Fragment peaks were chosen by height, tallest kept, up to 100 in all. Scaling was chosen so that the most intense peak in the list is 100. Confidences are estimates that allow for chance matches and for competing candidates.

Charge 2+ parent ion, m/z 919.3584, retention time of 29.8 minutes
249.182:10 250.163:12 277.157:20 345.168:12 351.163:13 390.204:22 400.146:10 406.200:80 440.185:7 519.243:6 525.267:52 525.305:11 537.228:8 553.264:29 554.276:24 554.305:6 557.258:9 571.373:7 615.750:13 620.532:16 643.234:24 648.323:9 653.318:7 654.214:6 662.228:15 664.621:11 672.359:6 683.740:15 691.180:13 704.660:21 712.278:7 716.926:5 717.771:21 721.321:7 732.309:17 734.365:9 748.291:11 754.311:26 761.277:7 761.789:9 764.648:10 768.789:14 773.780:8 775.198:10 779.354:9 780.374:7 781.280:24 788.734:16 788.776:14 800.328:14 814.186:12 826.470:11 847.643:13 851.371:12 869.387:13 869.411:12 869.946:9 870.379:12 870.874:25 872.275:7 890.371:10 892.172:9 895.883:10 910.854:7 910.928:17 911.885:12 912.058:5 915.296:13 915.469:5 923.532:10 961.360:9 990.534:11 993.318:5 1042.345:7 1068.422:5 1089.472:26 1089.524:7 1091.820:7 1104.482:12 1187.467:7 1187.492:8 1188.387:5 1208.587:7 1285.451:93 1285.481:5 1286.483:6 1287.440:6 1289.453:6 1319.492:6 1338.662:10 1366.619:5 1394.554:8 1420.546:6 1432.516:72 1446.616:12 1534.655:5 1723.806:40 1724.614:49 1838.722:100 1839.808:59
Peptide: IYEFPET[Phospho]DDEEENK [99%]
Theoretical neutral mass: 1836.6979 Da
Precursor mass error: +2.4 ppm
Bond coverage: 8 of 13
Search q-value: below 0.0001
Taxon: Homo sapiens
Order taken from the database: T7-E10, E12-K14
Ion assignments:
ion	m/z
y(3)	390.204
y(4)	519.243
y(9)	1188.387
y(10)	1285.451
y(10)^2	643.234
y(11)	1432.516
y(12)^2	781.280
y(13)	1724.614
b(2)	277.157
b(3)	406.200
b(4)	553.264
b(6)	779.354
b(10)	1319.492
y(8)-98	961.360
y(8)-17	1042.345
y(10)-98	1187.467
y(12)-98^2	732.309
p-98^2	870.379
p-17^2	910.854
int. YEF	440.185
p-98^2 13C	870.874

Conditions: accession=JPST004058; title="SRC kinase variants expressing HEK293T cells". Material from Homo sapiens was analysed. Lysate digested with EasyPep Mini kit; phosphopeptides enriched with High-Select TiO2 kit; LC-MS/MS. Sample conditions: strain: HEK293T; material: cell lysate; extract: TiO2 phosphopeptide enrichment. The proteins had been digested by trypsin.